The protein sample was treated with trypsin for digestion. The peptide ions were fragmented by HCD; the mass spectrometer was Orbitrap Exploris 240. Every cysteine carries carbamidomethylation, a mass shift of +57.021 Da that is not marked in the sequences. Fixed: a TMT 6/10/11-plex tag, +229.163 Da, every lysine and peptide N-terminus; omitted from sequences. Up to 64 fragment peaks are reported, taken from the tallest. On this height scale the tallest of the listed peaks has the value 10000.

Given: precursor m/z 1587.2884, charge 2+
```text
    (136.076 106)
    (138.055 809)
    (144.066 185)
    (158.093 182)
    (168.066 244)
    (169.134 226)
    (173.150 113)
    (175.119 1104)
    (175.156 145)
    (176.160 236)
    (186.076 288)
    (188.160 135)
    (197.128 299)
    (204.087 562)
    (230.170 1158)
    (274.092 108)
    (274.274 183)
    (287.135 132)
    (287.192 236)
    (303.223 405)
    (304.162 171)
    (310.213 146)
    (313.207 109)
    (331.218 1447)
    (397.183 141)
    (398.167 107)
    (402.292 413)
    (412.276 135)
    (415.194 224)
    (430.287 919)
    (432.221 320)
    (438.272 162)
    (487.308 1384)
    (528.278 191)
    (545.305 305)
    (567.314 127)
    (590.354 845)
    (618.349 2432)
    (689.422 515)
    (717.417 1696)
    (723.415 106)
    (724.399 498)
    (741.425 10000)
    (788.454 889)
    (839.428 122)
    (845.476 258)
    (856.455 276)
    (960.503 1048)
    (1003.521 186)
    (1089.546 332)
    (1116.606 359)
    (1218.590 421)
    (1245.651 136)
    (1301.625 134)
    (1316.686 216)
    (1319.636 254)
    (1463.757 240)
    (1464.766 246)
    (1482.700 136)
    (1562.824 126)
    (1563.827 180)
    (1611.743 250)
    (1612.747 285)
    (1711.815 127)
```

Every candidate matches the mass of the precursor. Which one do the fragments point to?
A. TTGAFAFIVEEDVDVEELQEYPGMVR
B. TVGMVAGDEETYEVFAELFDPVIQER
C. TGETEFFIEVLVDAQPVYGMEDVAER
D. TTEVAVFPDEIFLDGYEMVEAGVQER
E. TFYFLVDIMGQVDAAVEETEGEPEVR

(B)

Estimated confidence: 99%
Peak identities: {"175.119": "y1 +R", "304.162": "y2 +E", "432.221": "y3 +Q", "545.305": "y4 +I", "741.425": "y6 +PV", "856.455": "y7 +D", "1003.521": "y8 +F", "1116.606": "y9 +L", "1245.651": "y10 +E", "1316.686": "y11 +A", "1463.757": "y12 +F", "1562.824": "y13 +V", "331.218": "b1 +T", "430.287": "b2 +V", "487.308": "b3 +G", "618.349": "b4 +M", "717.417": "b5 +V", "788.454": "b6 +A", "845.476": "b7 +G", "960.503": "b8 +D", "1089.546": "b9 +E", "1218.590": "b10 +E", "1319.636": "b11 +T", "1482.700": "b12 +Y", "1611.743": "b13 +E", "158.093": "y1-NH3", "287.135": "y2-NH3", "415.194": "y3-NH3", "528.278": "y4-NH3", "723.415": "y6-H2O", "724.399": "y6-NH3", "839.428": "y7-NH3", "412.276": "b2-H2O", "1301.625": "b11-H2O", "303.223": "a1", "402.292": "a2", "590.354": "a4", "689.422": "a5", "169.134": "internal-PV-CO", "197.128": "internal-PV", "310.213": "internal-PVI", "438.272": "internal-PVIQ", "567.314": "internal-PVIQE", "136.076": "imm Y", "230.170": "tag ion", "1464.766": "y12 13C", "1563.827": "y13 13C", "1612.747": "b13 13C"}